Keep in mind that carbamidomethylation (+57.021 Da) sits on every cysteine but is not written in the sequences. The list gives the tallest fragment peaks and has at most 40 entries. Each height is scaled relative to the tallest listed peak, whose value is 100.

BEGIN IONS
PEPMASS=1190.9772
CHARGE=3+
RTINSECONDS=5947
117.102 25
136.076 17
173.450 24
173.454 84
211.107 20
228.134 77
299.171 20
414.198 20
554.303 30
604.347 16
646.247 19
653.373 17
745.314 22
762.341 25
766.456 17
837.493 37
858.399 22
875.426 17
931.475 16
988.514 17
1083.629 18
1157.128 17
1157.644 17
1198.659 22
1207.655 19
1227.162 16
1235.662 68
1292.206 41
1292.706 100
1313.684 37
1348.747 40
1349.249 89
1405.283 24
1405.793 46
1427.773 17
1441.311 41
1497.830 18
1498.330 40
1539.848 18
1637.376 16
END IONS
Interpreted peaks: 554.30 is y5; 653.37 is y6 +V; 766.46 is y7 +L; 837.49 is y8 +A; 1083.63 is y10 +FV; 1198.66 is y11 +D; 1313.68 is y12 +D; 1539.85 is y14 +LI; 1235.66 is y23²⁺; 1292.21 is y24²⁺ +L; 1348.75 is y25²⁺ +L; 1405.28 is y26²⁺ +L; 1497.83 is y28²⁺ +NA; 228.13 is b2 +VQ; 299.17 is b3 +A; 414.20 is b4 +D; 762.34 is b7 +YNA; 875.43 is b8 +L; 988.51 is b9 +L; 211.11 is b2-NH3; 745.31 is b7-NH3; 858.40 is b8-NH3; 136.08 is immonium Y; 1292.71 is y24²⁺ iso1; 1349.25 is y25²⁺ iso1; 1405.79 is y26²⁺ iso1; 1498.33 is y28²⁺ iso1
Plausible peptides:
- VQADYNALLLGTTTVEDKVLIDDFVALVNHGVK (very high)
Mods: none
Formula: C161H260N40O51
Mass error: +3.3 ppm
Cleavages seen: 16 of 32
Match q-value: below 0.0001
From protein: DUF945 domain-containing protein (SMUL_0595, A0AA86AJI4)
Protein positions: 330-362
Stretches of unproven order: V1-Q2, N6-A7, G11-V19, F24-V25, N29-K33

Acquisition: Organisms in this study: Sulfurospirillum multivorans and Sulfurospirillum cavolei NBRC 109482. The sample: material: cells; extract: crude extract, short SDS gel cleanup. The proteins were cleaved with trypsin. Run on Orbitrap Fusion, fragmented with HCD.